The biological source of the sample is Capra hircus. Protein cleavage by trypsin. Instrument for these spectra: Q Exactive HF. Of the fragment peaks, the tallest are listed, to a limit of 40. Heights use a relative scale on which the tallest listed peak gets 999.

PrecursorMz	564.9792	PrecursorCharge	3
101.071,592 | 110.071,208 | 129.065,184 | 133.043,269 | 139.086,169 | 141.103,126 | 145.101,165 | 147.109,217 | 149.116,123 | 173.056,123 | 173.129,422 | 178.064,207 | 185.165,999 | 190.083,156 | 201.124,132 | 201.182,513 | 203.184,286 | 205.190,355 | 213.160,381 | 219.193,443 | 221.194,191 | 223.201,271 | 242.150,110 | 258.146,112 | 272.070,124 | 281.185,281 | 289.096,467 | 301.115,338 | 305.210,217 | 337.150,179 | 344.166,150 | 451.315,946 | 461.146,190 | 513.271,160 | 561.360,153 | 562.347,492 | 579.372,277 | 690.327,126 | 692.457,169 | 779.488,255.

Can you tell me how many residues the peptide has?
It contains 12 residues.

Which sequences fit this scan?
LVDGQC[Carbamidomethyl]QISLQK[iTRAQ8plex] (0.99)

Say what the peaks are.
imm Q	101.071
imm C(cam)	133.043
a2+	185.165
b2+	213.160
DGQ internal	301.115
whole tag	305.210
y1+	451.315
y2-H2O+	561.360
y2-NH3+	562.347
y2+	579.372
y3+	692.457
y4+	779.488

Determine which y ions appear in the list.
y1, y2, y3 and y4.

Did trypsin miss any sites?
Zero missed sites.

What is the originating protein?
Uncharacterized protein (LOC102189753, A0A452FKE5), residues 299 to 310 (other genes whose proteins hold it: 1).